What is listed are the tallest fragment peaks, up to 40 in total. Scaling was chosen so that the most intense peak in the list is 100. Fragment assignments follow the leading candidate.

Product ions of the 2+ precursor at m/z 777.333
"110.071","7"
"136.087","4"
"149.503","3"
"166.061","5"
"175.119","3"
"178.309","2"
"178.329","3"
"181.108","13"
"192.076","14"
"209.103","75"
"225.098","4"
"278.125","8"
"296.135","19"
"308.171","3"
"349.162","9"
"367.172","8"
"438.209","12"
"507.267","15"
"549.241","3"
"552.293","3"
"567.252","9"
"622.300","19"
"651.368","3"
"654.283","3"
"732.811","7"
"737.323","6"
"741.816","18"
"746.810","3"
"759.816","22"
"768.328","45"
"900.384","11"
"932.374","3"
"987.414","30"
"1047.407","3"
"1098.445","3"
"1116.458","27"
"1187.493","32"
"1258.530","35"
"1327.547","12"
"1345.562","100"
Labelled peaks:
- y1 +R, 175.12
- y4 +FNA, 507.27
- y6 +DD, 737.32
- y7 +Y, 900.38
- y8 +S, 987.41
- y9 +E, 1116.46
- y10 +A, 1187.49
- y11 +A, 1258.53
- y12 +S, 1345.56
- y13 2+ +H, 741.82
- b2 +AH, 209.10
- b3 +S, 296.14
- b4 +A, 367.17
- b5 +A, 438.21
- b6 +E, 567.25
- b7 +S, 654.28
- b9 +YD, 932.37
- b10 +D, 1047.41
- y9-H2O, 1098.45
- y12-H2O, 1327.55
- y13-H2O 2+, 732.81
- b3-H2O, 278.13
- b4-H2O, 349.16
- b6-H2O, 549.24
- a2, 181.11
- prec-H2O 2+, 768.33
- int HS, 225.10
- H immonium, 110.07
Best hit: AHSAAESYDDFNAR
Confidence: 0.99
Explained intensity: 86% | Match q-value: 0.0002 | Specificity: one end was not made by the enzyme

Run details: The study covers Yarrowia lipolytica and Rhodotorula toruloides. Experimental condition: strain: IFO0880; material: cells; method: label-free data-dependent acquisition, Orbitrap Fusion Lumos. Protein digestion was performed with trypsin. Dissociation method: HCD.